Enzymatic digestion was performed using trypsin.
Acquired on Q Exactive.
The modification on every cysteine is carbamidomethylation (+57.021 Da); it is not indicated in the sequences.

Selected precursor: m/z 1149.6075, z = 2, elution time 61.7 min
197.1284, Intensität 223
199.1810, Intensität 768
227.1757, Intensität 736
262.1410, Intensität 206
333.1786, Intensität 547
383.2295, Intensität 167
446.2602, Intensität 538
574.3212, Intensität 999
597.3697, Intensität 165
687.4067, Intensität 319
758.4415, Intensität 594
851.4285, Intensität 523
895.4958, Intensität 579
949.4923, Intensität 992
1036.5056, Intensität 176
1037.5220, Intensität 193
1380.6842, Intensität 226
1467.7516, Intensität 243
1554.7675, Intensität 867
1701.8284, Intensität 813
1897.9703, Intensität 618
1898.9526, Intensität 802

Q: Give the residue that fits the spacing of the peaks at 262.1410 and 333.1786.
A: Taking the difference yields 71.0376, in agreement with alanine (A), residue mass 71.0371.

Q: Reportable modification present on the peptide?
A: None.

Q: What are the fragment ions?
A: 197.1284 int(PV) | 199.1810 a2 | 227.1757 b2 | 262.1410 y2 | 333.1786 y3 | 383.2295 b4-H2O | 446.2602 y4 | 574.3212 y6 | 597.3697 b6 | 687.4067 y7 | 758.4415 y8 | 851.4285 y16++ | 895.4958 y9 | 949.4923 y18++ | 1036.5056 y20++ | 1467.7516 y14 | 1554.7675 y15 | 1701.8284 y16 | 1897.9703 y18

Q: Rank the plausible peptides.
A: {"LISSPVFSSEDQLHAIGAIADK": 0.99}

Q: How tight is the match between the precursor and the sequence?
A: Using the theoretical m/z of 1149.6024, one obtains an error of +4.4 ppm.